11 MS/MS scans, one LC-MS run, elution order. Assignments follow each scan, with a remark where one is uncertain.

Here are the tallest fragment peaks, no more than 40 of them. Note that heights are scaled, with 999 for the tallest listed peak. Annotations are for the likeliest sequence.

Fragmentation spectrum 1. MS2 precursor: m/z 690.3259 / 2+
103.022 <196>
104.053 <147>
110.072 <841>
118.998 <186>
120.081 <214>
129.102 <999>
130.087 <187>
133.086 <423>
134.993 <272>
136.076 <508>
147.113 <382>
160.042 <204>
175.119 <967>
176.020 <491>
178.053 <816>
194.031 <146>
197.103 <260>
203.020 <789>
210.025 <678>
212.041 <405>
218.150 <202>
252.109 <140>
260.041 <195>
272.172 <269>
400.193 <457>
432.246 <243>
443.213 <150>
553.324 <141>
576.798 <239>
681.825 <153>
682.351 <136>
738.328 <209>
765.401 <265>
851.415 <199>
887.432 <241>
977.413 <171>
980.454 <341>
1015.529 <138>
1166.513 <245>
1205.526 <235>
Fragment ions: M immonium 104.053 | y1 175.119 | b2-NH3 197.103 | b4 400.193 | y6 738.328 | y7 851.415 | b9 977.413 | y8 980.454 | y10 1166.513 | b11 1205.526
Peptide call: GRADELCTMVER
Est. probability: 0.99
PTMs: none; Calculated mass: 1378.6333 Da; Observed mass: 1378.637 Da

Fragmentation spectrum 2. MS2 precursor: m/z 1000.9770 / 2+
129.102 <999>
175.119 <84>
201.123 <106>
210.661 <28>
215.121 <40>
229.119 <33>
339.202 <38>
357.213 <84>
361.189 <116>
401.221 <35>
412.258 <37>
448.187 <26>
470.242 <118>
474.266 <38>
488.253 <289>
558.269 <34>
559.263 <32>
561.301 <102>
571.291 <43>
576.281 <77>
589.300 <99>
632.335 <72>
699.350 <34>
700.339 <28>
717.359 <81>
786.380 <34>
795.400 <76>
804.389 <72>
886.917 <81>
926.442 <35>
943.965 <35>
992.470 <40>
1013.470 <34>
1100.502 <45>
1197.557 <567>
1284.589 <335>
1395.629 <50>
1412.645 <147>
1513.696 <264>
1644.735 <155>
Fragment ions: y1 175.119 | a2 201.123 | b2 229.119 | b3-H2O 339.202 | b3 357.213 | int(KMT) 361.189 | int(MTQS) 448.187 | b4-H2O 470.242 | y4 474.266 | b4 488.253 | y5 561.301 | b5-H2O 571.291 | b5 589.300 | y6 632.335 | b6-H2O 699.350 | b6-NH3 700.339 | b6 717.359 | b7-H2O 786.380 | y7 795.400 | b7 804.389 | y16++ 886.917 | y8 926.442 | y9 1013.470 | y10 1100.502 | y11 1197.557 | y12 1284.589 | y13-NH3 1395.629 | y13 1412.645 | y14 1513.696 | y15 1644.735
Peptide call: DIKMTQSPSSMYASLGER
Est. probability: 0.99
PTMs: none; Calculated mass: 1999.9343 Da; Observed mass: 1999.939 Da

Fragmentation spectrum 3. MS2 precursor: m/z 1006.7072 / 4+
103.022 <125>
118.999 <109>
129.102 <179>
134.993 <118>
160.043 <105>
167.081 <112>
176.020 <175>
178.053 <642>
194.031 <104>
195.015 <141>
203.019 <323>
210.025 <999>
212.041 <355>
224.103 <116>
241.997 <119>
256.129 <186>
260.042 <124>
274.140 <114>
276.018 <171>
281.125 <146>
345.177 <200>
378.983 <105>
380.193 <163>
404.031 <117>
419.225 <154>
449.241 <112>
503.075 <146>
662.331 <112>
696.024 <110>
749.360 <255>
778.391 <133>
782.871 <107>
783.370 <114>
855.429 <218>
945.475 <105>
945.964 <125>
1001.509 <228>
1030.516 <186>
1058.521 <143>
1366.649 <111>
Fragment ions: y1-H2O 129.102 | b3-H2O 256.129 | b3 274.140 | b4 345.177 | b10-H2O 855.429
Peptide call: SSVAVTN[Deamidated]GGVEHDLDQIDYIDSC[Carbamidomethyl]TTEEEENDVKQPK selected as M+1
Est. probability: 0.30
Also possible: SSVAVTNGGVEHDLDQIDYIDSC[Carbamidomethyl]TTEEEENDVKQPK selected as M+2, 0.10; SSVAVTNGGVEHDLDQIDYIDSC[Carbamidomethyl]TTEEEEN[Deamidated]DVKQPK selected as M+1, 0.10
Observed mass: 4022.800 Da (M+1 peak)

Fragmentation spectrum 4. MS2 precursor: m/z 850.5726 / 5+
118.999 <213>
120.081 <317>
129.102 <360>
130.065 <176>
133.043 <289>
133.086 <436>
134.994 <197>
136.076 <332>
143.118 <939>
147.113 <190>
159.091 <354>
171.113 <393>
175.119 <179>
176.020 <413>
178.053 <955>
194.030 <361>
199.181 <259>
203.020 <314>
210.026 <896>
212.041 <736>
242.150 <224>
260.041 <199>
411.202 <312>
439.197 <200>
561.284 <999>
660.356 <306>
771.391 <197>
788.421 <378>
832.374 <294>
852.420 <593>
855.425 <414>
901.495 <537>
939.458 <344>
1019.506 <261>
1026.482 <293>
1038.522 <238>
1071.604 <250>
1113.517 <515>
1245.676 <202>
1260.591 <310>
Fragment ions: F immonium 120.081 | y1-H2O 129.102 | C(cam) immonium 133.043 | a2 143.118 | y1 147.113 | W immonium 159.091 | b2 171.113 | y4 561.284 | y5 660.356 | y6-NH3 771.391 | y6 788.421 | y7 901.495 | y9 1071.604
Peptide call: AVC[Carbamidomethyl]C[Carbamidomethyl]EDHIHC[Carbamidomethyl]C[Carbamidomethyl]PAGFQC[Carbamidomethyl]HTEKGTC[Carbamidomethyl]EMGILQVPWMK selected as M+2
Est. probability: 0.60
Observed mass: 4247.827 Da (M+2 peak)

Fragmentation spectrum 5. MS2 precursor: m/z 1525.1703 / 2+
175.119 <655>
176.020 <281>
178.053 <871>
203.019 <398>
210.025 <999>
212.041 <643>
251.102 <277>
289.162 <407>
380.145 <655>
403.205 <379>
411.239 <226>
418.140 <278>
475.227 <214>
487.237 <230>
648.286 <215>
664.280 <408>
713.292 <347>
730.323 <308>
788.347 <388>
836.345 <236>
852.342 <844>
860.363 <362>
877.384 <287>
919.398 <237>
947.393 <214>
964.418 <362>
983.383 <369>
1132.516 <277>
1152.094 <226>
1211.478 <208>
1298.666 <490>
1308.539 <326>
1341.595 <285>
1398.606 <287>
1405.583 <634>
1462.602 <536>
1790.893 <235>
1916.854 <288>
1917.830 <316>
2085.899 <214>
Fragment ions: y1 175.119 | y2 289.162 | y3 403.205 | int(NMGD) 418.140 | b5 487.237 | y5 648.286 | b8-NH3 713.292 | b8 730.323 | y7-CH4SO 788.347 | y7 852.342 | b9-NH3 860.363 | b9 877.384 | b10-NH3 947.393 | b10 964.418 | y8 983.383 | b12 1132.516 | y10 1211.478 | y11 1308.539 | y13-CH4SO 1398.606 | y12 1405.583 | y13 1462.602
Peptide call: GAINMGDAFSPAPAGTQGPPPMMGM[Oxidation]NMNNR selected as M+1
Est. probability: 0.65
Also possible: GAINMGDAFSPAPAGTQGPPPMMGMNM[Oxidation]NNR selected as M+1, 0.20; GAINMGDAFSPAPAGTQ[Deamidated]GPPPMMGMNM[Oxidation]NNR, 0.05; GAINMGDAFSPAPAGTQGPPPMM[Oxidation]GMNMNNR selected as M+1, 0.05
Observed mass: 3048.326 Da (M+1 peak)

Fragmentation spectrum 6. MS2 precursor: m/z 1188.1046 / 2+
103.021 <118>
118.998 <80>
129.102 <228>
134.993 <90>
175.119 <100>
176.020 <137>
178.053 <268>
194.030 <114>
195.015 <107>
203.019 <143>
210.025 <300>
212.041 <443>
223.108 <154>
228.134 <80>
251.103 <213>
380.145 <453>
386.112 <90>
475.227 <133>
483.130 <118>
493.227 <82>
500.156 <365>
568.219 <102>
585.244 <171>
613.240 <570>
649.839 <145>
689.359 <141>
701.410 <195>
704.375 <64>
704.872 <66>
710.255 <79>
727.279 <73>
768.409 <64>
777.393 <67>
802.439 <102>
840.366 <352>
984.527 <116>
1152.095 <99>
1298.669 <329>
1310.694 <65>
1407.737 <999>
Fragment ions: y1 175.119 | int(NI) 228.134 | b3 386.112 | b4-NH3 483.130 | b4 500.156 | a5 585.244 | b5 613.240 | y5 701.410 | y12++ 704.375 | y12++ isotope 704.872 | b6-NH3 710.255 | b6 727.279 | b7 840.366 | y8 984.527 | y11 1310.694 | y12 1407.737
Peptide call: C[Carbamidomethyl]N[Ammonia-loss]QNINLKPPTQPADQLVWR
Est. probability: 0.40
Also possible: C[Carbamidomethyl]NQ[Ammonia-loss]NINLKPPTQPADQLVWR, 0.25; C[Carbamidomethyl]NQN[Ammonia-loss]INLKPPTQPADQLVWR, 0.10
Observed mass: 2374.195 Da

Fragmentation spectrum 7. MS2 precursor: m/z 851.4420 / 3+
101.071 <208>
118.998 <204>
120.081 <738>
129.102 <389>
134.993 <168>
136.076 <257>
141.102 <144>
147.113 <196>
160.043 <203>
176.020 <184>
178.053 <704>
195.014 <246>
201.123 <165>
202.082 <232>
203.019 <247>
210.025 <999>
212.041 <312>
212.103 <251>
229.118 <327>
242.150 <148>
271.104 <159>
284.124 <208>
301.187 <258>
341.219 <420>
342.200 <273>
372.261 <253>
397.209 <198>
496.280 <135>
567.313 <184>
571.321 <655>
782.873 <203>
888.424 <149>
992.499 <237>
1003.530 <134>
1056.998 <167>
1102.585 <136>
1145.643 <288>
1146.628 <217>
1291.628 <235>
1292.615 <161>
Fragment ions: Q immonium 101.071 | F immonium 120.081 | y1-H2O 129.102 | a2 141.102 | y1 147.113 | y3 372.261 | b6 567.313 | y18++ 992.499 | y12 1291.628
Peptide call: APGELVPTSFFIGDQNGEATFPKK selected as M+2
Est. probability: 0.55
Observed mass: 2551.304 Da (M+2 peak)

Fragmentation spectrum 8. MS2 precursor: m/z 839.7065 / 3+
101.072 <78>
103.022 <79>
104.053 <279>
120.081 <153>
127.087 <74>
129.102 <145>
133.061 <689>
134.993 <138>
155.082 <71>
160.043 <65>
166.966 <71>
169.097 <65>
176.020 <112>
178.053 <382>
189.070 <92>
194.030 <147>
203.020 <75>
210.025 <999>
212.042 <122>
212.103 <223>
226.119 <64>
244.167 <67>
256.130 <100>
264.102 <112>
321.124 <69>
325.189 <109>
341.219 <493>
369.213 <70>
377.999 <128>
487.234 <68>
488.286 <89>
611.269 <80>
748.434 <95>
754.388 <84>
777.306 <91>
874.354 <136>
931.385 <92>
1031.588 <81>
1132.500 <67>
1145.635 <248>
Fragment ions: a2 101.072 | M immonium 104.053 | F immonium 120.081 | y1 133.061 | int(PAG) 226.119 | int(SPA) 256.130 | y2 264.102 | y3 321.124 | b5 487.234 | int(PPPMMG) 611.269 | y7 777.306 | y8 874.354 | y9 931.385 | b12 1132.500
Peptide call: GAINMGDAFSPAPAGTQGPPPMMGMN
Est. probability: 0.90
PTMs: none; Calculated mass: 2516.0957 Da; Observed mass: 2516.098 Da

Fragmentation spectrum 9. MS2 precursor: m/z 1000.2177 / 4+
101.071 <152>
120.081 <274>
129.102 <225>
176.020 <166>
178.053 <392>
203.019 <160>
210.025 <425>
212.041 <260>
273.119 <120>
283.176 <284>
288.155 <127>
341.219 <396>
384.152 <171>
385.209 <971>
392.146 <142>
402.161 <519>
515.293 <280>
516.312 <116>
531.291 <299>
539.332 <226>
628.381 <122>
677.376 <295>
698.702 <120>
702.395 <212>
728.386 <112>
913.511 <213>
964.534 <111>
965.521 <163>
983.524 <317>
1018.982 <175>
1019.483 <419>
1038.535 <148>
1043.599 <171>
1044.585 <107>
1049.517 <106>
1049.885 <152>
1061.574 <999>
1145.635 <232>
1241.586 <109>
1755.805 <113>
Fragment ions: Q immonium 101.071 | F immonium 120.081 | b3 273.119 | y3 288.155 | b4-H2O 384.152 | y4 385.209 | int(FED) 392.146 | b4 402.161 | y10++ 531.291 | int(PPRPTQ) 677.376 | y10 1061.574
Peptide call: SGQEPTADGQDEAGGEGGHFGLYAFEDVLPPRPTQPPAT selected as M+2
Est. probability: 0.60
Observed mass: 3996.842 Da (M+2 peak)

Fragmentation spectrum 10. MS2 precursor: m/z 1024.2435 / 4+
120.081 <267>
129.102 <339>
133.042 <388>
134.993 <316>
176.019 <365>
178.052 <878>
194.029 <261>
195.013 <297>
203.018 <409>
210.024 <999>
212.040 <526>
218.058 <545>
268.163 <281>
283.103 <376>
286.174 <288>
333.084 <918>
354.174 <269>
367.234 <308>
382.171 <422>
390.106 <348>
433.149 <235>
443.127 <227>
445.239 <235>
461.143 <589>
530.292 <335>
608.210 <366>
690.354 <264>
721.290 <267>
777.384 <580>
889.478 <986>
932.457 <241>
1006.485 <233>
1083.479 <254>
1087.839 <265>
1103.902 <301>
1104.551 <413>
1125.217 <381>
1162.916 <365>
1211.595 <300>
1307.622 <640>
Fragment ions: F immonium 120.081 | y1-H2O 129.102 | a1 133.042 | b2 218.058 | int(GLP) 268.163 | b3 333.084 | b4 390.106 | a5 433.149 | b5-H2O 443.127 | y7++ 445.239 | b5 461.143 | y9++ 530.292 | b6 608.210 | b7 721.290 | y7 889.478 | y18++ 1083.479 | y31+++ 1211.595
Peptide call: C[Carbamidomethyl]GDGAFLLTTTPRPVIVEPMEQFDDEDGLPEKLM[Oxidation]QK selected as M+1
Est. probability: 0.25
Also possible: C[Carbamidomethyl]GDGAFLLTTTPR[Deamidated]PVIVEPMEQFDDEDGLPEKLM[Oxidation]QK, 0.05
Observed mass: 4092.945 Da (M+1 peak)

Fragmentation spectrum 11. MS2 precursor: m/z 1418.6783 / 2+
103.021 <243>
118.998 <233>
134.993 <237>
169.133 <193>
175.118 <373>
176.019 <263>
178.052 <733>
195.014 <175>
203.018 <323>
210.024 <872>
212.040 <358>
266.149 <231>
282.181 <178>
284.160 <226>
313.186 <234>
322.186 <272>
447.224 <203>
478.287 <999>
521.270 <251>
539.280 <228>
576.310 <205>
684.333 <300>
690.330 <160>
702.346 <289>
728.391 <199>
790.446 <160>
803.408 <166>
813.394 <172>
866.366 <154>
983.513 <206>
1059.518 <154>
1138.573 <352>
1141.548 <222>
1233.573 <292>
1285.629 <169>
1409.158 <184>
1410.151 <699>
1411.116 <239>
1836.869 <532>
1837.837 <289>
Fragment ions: y1 175.118 | b3 313.186 | y2 322.186 | y3 478.287 | y5-NH3 690.330 | y6-NH3 803.408 | b7 813.394 | parent-H2O++ 1409.158
Peptide call: IAQLEEELEEEQSNMELLNDRFR selected as M+1
Est. probability: 0.55
Observed mass: 2835.342 Da (M+1 peak)

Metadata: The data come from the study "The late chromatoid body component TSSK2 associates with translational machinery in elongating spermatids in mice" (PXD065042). The analysed material came from Mus musculus. Recorded for this sample: strain: C57BL/6; material: testis lysate; treatment: anti-TSSK2 immunoprecipitation; extract: co-immunoprecipitation on Protein G beads. Protease used: trypsin. The instrument was Q Exactive HF, and the fragmentation method was HCD.